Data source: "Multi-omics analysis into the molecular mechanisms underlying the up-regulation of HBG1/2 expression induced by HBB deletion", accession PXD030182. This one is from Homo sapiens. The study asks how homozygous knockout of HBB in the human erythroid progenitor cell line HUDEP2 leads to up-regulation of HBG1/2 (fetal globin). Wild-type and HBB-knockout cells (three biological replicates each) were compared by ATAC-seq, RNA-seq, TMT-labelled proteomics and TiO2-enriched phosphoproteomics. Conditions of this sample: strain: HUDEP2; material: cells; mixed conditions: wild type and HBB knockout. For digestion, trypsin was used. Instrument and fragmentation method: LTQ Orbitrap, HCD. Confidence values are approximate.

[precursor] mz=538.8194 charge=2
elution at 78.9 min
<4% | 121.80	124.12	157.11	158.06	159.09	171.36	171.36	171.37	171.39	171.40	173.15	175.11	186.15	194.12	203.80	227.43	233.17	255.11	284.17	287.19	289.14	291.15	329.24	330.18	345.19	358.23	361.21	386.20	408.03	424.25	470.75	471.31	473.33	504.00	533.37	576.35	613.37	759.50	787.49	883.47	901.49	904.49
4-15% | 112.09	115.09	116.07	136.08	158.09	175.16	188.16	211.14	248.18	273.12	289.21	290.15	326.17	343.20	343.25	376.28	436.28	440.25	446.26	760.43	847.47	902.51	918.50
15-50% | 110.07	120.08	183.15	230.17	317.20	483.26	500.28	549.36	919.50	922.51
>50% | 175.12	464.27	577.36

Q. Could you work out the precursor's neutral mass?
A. Subtract 1.00728 from the m/z and multiply the result by 2: 1075.624 Da.

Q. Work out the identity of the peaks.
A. 175.12 [y1], 290.15 [y2], 500.28 [y4], 613.37 [y5], 760.43 [y6], 317.20 [b1], 464.27 [b2], 577.36 [b3], 787.49 [b5], 157.11 [y1-H2O], 158.09 [y1-NH3], 273.12 [y2-NH3], 386.20 [y3-NH3], 483.26 [y4-NH3], 446.26 [b2-H2O], 289.21 [a1], 436.28 [a2], 549.36 [a3], 759.50 [a5], 183.15 [internal LP-CO], 211.14 [internal LP], 326.17 [internal PLD], 112.09 [imm R-NH3], 120.08 [imm F], 230.17 [tag ion]

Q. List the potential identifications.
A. [TMT6plex]-SFLPLDR (90%)

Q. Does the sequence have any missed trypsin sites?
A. Count: 0.

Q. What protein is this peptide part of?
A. Acyl-CoA dehydrogenase family member 10 (ACAD10, Q6JQN1), residues 166 to 172.

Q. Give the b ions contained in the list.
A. b1, b2, b3 and b5.

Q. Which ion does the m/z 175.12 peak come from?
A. The peak at m/z 175.12 comes from y1, that is, the last residue (R), charge 1+.